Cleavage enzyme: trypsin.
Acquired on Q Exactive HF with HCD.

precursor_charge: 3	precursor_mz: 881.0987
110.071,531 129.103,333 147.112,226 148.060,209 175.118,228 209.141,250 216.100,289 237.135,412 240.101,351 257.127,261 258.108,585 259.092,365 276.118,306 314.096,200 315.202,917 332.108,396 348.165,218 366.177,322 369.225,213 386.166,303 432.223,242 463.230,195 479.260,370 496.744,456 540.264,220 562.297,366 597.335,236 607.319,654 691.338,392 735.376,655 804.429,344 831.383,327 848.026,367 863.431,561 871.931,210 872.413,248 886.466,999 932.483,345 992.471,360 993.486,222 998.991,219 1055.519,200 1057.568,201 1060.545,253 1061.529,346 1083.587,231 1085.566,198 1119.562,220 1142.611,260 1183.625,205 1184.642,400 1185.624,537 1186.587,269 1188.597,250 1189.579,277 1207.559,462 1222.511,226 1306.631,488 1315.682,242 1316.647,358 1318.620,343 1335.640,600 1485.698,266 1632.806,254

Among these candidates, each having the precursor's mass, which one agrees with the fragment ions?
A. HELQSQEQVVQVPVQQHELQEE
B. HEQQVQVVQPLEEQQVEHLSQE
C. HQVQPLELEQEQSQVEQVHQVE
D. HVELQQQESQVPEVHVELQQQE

D; HVELQQQESQVPEVHVELQQQE.

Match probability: 0.99
Interpreted peaks: 110.071 -> Imm-H; 148.060 -> y1; 209.141 -> a2; 237.135 -> b2; 258.108 -> y2-H2O; 259.092 -> y2-NH3; 276.118 -> y2; 348.165 -> b3-H2O; 366.177 -> b3; 386.166 -> y3-H2O; 432.223 -> b7^2+; 463.230 -> int PEVH; 479.260 -> b4; 496.744 -> b8^2+; 540.264 -> b9^2+; 562.297 -> int PEVHV; 607.319 -> b5; 691.338 -> int PEVHVE; 735.376 -> b6; 863.431 -> b7; 992.471 -> b8; 998.991 -> b17^2+; 1055.519 -> b18^2+; 1119.562 -> b19^2+; 1189.579 -> b10-H2O; 1207.559 -> b10; 1306.631 -> b11; 1318.620 -> y11-NH3; 1335.640 -> y11; 1632.806 -> y14-NH3